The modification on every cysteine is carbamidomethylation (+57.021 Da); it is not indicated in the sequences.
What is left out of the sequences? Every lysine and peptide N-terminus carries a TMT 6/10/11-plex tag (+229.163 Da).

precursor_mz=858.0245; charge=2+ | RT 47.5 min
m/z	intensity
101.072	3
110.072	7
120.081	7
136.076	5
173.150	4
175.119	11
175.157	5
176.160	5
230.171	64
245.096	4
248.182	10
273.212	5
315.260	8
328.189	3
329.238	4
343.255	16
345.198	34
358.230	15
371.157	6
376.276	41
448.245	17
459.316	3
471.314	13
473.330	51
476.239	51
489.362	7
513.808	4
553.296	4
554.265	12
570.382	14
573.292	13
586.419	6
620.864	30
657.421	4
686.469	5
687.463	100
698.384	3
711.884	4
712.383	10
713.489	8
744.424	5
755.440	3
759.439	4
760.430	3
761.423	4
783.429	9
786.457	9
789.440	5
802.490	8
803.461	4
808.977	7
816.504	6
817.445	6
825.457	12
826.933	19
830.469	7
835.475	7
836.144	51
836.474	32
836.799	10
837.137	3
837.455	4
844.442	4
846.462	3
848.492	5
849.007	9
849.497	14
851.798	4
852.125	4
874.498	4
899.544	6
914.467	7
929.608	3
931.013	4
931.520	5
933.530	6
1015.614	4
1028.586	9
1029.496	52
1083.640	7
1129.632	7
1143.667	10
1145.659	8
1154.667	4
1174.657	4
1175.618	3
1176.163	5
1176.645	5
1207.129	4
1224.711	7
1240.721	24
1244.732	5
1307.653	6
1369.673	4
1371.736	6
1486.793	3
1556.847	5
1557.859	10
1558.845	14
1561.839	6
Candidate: QLVSELETLPK
Match probability: 0.99
Other candidates: n/a
Formula: C72[13C]8H137N15[15N]2O23
Calculated monoisotopic mass: 1714.0282 Da
Precursor mass error: +3.6 ppm
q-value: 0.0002
From protein: Coiled-coil domain-containing protein 22 (Ccdc22, P86182)
Position in protein: 476-486
Observed mass: 1714.034 Da
Stretches of unproven order: none
Annotation: 376.276 y1; 473.330 y2; 586.419 y3; 687.463 y4; 816.504 y5; 1145.659 y8; 1244.732 y9; 358.230 b1; 471.314 b2; 570.382 b3; 657.421 b4; 786.457 b5; 899.544 b6; 1028.586 b7; 1129.632 b8; 1224.711 b9-H2O; 101.072 imm(Q); 230.171 whole tag
Likely co-fragmented peptide: DMPPLMDPTLK, charge 2, m/z 858.48; its peaks: 476.239 b2; 489.362 y2; 573.292 b3; 783.429 b5; 802.490 y5; 914.467 b6; 933.530 y6; 1029.496 b7; 1143.667 y8; 1240.721 y9

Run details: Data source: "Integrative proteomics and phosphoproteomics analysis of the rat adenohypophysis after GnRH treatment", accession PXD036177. Sample: Rattus norvegicus. The sample: material: adenohypophysis; multiplexed conditions: negative control and GnRH (gonadorelin) treated. For digestion, trypsin was used. The peptide ions were fragmented by HCD; the mass spectrometer was Q Exactive HF.